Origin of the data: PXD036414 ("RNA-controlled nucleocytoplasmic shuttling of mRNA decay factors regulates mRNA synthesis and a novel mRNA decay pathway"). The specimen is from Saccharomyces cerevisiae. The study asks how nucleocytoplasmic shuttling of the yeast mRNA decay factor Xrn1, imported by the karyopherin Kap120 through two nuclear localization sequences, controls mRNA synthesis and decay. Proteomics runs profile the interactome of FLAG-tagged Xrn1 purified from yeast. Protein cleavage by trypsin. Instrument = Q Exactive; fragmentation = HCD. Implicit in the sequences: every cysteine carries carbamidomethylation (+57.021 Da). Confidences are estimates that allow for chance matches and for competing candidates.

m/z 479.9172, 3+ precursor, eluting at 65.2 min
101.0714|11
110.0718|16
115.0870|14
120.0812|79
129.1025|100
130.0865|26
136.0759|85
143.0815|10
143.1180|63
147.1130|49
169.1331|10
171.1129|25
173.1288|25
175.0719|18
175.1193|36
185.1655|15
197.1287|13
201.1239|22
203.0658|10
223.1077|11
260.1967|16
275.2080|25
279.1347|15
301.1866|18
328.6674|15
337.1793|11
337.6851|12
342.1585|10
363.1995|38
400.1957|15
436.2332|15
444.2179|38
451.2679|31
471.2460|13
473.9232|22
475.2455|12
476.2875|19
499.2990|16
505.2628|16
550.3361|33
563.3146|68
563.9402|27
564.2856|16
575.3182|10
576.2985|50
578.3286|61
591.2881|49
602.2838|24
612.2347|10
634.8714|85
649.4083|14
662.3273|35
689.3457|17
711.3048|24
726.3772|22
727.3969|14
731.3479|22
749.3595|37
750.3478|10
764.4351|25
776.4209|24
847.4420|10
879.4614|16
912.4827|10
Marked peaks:
- y1-H2O, 129.10
- imm F, 120.08
- y5, 576.30
- y1, 147.11
- b5, 591.29
- b4, 444.22
- b7, 749.36
- b6, 662.33
- y1-NH3, 130.09
- y2, 275.21
- y7, 776.42
- b7-H2O, 731.35
- y4, 505.26
Best candidate: RGETFASLAN[+0.9840]DKK
Posterior probability: 95%
Modifications: deamidation on N10 | Chemical formula: C61H100N18O22 | Monoisotopic mass: 1436.7260 Da | Precursor mass error: +2.6 ppm | From protein: m7GpppN-mRNA hydrolase (DCP2, P53550) | Location: 707-719 | Organism: Saccharomyces cerevisiae